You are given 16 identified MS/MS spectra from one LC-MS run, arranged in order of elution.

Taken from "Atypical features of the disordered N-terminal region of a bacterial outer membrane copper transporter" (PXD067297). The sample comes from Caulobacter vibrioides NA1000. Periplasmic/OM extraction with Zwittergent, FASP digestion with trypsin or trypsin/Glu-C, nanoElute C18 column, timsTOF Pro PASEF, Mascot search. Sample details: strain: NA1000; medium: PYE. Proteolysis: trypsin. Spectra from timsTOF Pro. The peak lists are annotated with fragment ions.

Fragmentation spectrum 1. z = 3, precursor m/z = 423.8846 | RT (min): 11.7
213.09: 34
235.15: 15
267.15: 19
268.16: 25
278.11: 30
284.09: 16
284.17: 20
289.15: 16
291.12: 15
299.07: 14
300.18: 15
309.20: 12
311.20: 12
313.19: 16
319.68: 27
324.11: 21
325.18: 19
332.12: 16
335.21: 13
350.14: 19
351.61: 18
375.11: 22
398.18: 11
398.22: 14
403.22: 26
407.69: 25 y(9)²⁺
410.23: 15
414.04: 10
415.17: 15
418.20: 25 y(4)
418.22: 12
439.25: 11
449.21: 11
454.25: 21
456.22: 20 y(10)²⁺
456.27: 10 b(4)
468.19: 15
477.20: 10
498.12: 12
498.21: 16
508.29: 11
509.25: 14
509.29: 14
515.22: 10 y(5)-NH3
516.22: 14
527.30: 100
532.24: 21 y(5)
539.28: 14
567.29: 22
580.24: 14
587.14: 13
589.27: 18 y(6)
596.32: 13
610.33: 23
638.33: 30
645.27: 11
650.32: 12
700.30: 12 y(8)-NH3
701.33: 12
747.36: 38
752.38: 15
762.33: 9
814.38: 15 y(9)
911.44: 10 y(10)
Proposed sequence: MVKPPAGGNEGGR [probable, 90%]
Monoisotopic mass: 1268.6296 Da | Matched intensity: 14%

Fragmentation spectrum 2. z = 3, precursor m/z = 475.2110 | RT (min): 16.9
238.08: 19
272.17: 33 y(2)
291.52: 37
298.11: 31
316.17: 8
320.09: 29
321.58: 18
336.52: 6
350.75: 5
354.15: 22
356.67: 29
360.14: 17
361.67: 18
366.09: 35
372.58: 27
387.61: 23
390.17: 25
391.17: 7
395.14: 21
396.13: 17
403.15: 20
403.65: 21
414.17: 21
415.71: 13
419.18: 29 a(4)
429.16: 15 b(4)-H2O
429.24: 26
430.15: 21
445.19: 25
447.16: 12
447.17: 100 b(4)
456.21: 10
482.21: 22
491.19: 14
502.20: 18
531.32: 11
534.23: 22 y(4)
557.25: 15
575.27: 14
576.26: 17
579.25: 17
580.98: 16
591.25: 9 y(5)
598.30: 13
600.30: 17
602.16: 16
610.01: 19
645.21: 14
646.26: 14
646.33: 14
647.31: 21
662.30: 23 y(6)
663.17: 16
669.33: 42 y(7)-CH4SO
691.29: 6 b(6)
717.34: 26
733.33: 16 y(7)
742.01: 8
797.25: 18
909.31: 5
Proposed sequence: DHGHMLAAGM[Oxidation]DPR [confident, 99%]
Monoisotopic mass: 1422.6133 Da | Matched intensity: 24%

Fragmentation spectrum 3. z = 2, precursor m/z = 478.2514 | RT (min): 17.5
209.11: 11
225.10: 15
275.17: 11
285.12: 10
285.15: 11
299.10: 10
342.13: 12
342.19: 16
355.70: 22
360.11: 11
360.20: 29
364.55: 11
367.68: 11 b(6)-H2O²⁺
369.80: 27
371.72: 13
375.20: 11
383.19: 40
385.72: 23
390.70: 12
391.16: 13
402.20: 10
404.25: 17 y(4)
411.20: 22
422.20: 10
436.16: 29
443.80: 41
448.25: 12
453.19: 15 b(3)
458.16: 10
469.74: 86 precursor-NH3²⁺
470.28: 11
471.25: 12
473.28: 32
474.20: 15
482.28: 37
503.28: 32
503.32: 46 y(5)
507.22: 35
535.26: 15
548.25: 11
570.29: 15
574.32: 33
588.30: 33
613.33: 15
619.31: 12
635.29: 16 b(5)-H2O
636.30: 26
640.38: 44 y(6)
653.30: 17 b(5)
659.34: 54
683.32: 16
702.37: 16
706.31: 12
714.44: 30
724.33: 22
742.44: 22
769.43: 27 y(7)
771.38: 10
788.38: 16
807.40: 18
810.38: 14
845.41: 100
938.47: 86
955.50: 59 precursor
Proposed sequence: WEHVTVGK [confident, 99%]
Monoisotopic mass: 954.4923 Da | Matched intensity: 22%

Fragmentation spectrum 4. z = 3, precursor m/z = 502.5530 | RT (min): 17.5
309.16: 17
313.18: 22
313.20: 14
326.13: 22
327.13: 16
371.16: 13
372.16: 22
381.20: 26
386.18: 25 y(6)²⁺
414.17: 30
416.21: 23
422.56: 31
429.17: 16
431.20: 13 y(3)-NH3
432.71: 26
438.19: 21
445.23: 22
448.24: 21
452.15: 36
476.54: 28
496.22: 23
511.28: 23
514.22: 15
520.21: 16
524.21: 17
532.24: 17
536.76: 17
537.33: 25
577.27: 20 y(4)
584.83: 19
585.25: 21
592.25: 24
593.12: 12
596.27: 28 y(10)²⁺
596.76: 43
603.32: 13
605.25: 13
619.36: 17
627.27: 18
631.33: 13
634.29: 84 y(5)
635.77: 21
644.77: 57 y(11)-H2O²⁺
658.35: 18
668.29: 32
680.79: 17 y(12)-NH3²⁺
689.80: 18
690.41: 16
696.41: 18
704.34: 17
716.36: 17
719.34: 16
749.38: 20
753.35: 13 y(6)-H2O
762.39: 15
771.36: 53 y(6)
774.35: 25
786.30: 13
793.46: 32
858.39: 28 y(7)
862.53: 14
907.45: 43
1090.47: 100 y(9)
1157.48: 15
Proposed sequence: GAADTTMSHGESWR [probable, 90%]
Monoisotopic mass: 1504.6365 Da | Matched intensity: 29%

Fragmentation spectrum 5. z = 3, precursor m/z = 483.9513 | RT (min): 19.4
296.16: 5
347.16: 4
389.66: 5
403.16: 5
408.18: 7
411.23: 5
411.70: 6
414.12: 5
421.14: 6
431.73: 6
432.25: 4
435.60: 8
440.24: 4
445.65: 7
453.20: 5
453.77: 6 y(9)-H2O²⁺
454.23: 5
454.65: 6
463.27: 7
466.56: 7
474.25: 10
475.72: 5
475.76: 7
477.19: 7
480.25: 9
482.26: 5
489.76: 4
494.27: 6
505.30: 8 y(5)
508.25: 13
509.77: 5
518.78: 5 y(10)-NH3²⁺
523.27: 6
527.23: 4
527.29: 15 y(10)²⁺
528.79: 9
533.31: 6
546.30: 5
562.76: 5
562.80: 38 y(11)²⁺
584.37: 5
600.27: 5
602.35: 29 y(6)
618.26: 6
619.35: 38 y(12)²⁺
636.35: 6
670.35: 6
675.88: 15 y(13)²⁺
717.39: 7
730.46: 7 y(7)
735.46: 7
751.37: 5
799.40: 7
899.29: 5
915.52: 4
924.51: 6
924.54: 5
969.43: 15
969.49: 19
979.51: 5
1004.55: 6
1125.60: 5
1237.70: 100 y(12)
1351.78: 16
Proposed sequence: VLLAEGHKPSASLK [confident, 99%]
Monoisotopic mass: 1448.8351 Da | Matched intensity: 42%

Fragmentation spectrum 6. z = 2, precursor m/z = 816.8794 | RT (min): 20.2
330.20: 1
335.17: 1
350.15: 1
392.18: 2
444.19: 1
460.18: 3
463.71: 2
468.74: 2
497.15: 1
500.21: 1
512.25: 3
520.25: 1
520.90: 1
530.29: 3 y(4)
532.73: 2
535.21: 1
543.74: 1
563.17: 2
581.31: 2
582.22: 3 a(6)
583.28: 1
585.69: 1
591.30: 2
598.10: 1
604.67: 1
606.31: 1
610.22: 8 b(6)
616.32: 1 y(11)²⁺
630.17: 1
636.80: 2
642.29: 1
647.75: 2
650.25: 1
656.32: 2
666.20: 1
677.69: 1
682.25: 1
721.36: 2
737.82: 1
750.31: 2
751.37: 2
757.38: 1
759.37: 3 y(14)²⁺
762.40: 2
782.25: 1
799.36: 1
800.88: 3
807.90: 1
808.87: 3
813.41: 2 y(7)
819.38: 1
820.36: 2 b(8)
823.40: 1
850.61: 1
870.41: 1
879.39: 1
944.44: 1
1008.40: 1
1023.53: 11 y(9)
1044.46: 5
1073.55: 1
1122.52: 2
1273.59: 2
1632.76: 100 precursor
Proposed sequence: DGDNAHPIGPEFAHR [probable, 90%]
Monoisotopic mass: 1631.7441 Da | Matched intensity: 61%

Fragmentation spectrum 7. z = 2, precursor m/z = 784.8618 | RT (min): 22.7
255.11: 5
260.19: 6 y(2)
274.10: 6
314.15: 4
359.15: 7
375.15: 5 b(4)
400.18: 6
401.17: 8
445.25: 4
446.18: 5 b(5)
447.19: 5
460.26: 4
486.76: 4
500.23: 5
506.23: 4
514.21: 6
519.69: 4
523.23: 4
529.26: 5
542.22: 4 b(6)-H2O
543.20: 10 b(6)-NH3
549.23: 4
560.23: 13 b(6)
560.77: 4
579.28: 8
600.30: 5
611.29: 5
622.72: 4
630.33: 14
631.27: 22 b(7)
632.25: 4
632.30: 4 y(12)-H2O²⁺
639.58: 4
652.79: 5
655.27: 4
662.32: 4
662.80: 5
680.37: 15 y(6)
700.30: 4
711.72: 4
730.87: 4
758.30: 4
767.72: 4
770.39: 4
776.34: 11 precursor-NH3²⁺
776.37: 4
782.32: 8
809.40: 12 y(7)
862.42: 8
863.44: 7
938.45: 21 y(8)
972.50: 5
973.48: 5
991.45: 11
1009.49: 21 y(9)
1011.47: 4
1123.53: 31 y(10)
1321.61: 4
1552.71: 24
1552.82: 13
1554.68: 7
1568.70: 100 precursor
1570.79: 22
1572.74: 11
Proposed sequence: TADSANAEEGYEALK [confident, 99%]
Monoisotopic mass: 1567.7002 Da | Matched intensity: 48%
Another precursor seems to contribute: TFTTQETMANAGAAR, charge 2, m/z 785.37; its peaks: 445.25 y(5); 579.28 b(5); 630.33 y(7); 862.42 y(9)

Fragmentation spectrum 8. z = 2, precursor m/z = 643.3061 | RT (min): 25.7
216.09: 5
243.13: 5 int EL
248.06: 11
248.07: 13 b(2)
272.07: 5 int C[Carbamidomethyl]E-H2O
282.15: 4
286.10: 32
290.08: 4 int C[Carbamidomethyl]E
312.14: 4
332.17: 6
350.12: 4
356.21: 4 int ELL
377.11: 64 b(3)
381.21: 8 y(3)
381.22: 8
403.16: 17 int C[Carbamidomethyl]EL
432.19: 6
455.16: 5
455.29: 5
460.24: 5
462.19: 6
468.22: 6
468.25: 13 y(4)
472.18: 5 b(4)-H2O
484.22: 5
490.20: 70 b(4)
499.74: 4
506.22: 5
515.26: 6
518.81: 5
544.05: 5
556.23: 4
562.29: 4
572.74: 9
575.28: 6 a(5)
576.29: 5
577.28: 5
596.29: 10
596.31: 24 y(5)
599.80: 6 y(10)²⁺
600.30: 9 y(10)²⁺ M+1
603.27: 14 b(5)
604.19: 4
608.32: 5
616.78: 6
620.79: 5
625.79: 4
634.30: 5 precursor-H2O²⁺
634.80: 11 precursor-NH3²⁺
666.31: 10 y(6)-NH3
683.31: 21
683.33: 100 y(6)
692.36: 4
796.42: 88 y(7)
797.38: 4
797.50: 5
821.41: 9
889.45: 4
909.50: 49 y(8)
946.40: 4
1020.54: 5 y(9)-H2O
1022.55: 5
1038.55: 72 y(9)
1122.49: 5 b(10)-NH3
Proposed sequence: SC[Carbamidomethyl]ELLSQSYAK [confident, 99%]
Monoisotopic mass: 1284.6020 Da | Matched intensity: 70%

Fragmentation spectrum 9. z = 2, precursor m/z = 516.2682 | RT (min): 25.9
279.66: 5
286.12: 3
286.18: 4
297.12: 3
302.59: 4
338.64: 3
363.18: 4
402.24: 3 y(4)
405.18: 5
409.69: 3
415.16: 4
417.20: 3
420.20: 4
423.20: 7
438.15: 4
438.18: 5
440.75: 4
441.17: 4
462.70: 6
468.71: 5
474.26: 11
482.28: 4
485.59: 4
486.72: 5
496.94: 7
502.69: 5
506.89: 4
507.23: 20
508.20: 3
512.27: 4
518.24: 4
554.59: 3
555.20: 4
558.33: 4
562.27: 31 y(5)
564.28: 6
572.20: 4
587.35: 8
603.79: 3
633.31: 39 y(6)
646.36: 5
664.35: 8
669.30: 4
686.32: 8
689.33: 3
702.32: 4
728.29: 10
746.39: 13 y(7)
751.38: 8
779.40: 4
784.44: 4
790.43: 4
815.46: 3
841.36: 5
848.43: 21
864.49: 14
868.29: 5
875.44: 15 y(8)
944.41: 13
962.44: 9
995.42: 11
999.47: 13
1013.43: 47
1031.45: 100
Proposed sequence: GVELAC[Carbamidomethyl]VAGR [confident, 99%]
Monoisotopic mass: 1030.5230 Da | Matched intensity: 17%

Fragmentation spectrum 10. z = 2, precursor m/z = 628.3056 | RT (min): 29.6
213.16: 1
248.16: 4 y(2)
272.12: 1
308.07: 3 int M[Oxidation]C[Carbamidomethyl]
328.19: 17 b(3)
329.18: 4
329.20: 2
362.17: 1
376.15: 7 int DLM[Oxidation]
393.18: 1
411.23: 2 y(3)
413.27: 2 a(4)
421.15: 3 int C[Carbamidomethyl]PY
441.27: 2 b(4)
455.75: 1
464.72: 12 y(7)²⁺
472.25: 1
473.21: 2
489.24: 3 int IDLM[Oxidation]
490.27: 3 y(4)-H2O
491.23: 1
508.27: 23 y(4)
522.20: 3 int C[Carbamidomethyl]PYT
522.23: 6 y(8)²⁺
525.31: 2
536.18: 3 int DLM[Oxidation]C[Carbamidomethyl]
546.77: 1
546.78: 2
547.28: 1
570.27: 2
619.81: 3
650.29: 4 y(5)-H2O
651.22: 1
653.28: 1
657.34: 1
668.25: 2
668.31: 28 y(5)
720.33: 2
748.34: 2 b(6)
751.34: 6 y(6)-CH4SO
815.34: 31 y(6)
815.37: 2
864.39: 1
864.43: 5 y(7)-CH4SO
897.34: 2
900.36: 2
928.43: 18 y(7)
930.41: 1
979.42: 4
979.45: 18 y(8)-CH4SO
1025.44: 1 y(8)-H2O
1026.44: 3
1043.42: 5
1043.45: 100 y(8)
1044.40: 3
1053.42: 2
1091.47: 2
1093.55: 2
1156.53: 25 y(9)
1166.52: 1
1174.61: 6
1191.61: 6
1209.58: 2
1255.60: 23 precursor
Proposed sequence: VIDLM[Oxidation]C[Carbamidomethyl]PYTK [confident, 99%]
Monoisotopic mass: 1254.5988 Da | Matched intensity: 82%

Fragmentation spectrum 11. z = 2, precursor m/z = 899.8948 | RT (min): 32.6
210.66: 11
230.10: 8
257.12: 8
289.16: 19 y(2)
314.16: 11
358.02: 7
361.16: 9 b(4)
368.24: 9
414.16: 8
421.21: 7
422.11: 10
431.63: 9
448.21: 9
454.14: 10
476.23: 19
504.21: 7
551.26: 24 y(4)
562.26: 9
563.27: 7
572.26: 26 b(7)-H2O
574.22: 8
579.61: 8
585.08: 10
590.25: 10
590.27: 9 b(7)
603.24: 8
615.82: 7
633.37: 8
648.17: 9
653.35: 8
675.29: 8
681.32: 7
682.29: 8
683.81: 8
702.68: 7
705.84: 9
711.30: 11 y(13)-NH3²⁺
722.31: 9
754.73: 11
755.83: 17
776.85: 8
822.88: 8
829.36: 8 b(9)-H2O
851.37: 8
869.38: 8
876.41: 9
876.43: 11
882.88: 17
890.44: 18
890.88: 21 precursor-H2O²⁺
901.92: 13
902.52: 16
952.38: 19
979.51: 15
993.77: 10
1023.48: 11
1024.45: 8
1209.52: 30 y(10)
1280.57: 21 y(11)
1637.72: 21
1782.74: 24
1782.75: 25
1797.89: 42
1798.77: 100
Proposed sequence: AAM[Oxidation]AGTAWANDTAFDNR [probable, 90%]
Monoisotopic mass: 1797.7740 Da | Matched intensity: 20%

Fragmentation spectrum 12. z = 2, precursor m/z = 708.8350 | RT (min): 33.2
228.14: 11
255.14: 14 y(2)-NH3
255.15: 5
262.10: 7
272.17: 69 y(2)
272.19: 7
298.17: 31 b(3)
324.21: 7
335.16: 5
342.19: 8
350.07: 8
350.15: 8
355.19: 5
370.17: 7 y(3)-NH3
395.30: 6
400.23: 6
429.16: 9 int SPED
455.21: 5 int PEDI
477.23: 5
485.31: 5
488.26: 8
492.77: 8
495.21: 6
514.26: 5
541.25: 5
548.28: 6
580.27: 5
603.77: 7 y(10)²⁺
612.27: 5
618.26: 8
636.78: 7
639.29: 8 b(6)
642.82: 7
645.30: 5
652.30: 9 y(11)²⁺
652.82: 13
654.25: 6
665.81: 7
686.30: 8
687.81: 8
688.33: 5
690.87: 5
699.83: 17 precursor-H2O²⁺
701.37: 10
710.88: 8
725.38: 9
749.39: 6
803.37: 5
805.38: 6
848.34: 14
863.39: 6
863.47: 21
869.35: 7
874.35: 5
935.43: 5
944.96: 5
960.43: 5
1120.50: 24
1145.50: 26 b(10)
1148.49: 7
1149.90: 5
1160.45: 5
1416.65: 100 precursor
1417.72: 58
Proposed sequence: LPSPEDIYDDPR [probable, 90%]
Monoisotopic mass: 1415.6569 Da | Matched intensity: 41%

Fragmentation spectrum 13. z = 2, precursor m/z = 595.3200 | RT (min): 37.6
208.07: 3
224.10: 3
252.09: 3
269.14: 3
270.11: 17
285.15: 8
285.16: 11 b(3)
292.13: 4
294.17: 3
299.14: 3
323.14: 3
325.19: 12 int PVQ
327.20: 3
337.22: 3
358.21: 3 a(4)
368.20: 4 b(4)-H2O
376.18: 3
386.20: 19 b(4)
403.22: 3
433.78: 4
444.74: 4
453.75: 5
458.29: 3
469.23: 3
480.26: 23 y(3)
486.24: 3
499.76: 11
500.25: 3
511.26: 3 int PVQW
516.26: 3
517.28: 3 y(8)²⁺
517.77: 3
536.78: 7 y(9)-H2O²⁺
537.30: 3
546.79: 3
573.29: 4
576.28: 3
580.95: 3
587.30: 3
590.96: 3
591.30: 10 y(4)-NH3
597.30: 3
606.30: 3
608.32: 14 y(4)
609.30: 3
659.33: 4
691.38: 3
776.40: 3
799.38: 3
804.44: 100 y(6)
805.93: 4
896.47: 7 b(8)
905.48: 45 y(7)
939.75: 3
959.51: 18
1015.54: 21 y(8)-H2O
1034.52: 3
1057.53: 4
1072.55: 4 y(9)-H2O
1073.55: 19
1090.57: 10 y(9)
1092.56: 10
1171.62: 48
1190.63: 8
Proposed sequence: VGQTPVQWFK [confident, 99%]
Monoisotopic mass: 1188.6291 Da | Matched intensity: 53%

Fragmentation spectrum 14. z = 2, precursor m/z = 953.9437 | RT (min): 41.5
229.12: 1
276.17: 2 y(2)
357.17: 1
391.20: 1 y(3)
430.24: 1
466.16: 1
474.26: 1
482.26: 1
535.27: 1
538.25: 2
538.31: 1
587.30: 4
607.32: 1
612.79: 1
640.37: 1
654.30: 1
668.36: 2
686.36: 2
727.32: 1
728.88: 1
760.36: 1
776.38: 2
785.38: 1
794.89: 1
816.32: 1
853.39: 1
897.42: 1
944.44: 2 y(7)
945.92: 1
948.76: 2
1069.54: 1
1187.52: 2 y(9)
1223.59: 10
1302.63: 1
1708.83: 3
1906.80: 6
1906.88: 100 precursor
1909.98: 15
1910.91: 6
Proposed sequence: DSVASFLQDKYDFDTR [probable, 90%]
Monoisotopic mass: 1905.8745 Da | Matched intensity: 56%

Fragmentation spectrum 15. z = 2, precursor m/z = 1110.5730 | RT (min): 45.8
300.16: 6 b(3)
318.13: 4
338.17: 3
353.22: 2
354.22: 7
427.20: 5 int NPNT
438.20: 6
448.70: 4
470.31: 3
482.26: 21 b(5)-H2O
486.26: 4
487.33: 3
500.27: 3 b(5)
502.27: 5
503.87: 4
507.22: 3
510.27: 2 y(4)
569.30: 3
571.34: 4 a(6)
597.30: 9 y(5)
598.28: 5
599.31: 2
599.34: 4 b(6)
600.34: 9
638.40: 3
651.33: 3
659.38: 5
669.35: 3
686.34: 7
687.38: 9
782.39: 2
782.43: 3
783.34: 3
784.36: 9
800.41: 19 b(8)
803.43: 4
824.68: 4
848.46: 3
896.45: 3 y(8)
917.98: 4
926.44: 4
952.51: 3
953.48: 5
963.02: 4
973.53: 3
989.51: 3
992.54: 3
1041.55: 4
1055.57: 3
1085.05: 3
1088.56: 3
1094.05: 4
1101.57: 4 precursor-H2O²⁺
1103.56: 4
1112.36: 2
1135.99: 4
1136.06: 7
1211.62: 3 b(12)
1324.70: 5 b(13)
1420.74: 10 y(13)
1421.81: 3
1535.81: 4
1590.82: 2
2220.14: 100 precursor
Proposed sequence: EAVSLVSNPNTVIIDASTAYR [probable, 90%]
Monoisotopic mass: 2219.1434 Da | Matched intensity: 51%

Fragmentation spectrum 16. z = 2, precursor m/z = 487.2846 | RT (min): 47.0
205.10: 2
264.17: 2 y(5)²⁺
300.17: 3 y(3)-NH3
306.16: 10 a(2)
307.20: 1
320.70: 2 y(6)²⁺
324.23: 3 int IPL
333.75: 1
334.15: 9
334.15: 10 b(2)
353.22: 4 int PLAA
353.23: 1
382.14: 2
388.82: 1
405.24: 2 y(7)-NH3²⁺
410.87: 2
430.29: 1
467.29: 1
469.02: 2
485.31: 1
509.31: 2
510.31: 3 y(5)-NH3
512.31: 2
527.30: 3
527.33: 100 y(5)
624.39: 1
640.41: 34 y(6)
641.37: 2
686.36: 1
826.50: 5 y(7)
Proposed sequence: FWIPLAAR [probable, 90%]
Monoisotopic mass: 972.5545 Da | Matched intensity: 83%